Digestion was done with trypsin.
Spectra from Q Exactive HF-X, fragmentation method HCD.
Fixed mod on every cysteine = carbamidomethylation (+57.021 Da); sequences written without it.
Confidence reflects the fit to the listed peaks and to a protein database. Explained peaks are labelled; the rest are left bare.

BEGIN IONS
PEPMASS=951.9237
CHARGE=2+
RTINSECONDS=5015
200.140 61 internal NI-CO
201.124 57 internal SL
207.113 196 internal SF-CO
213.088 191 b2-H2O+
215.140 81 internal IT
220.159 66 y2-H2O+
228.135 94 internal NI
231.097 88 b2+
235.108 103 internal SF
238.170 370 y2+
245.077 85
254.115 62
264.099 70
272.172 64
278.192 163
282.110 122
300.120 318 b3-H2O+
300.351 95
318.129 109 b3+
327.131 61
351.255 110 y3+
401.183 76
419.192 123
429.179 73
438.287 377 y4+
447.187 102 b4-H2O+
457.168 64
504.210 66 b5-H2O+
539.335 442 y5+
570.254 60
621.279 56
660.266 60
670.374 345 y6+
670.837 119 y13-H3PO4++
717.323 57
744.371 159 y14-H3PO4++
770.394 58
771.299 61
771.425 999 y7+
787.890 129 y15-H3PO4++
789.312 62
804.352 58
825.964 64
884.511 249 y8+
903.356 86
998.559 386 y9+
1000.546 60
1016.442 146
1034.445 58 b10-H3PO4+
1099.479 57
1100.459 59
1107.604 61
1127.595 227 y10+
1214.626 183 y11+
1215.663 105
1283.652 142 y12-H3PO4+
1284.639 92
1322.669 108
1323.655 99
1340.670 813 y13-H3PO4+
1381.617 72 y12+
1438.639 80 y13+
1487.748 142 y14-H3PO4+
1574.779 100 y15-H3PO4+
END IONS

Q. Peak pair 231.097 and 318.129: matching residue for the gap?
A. The distance between the peaks is 87.032, which fits the residue mass of serine (S), 87.032.

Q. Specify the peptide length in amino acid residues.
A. Its length is 17 residues.

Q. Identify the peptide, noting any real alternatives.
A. ETSFGS[+79.9663]SENITMTSLSK[+4.0251]
ID confidence: high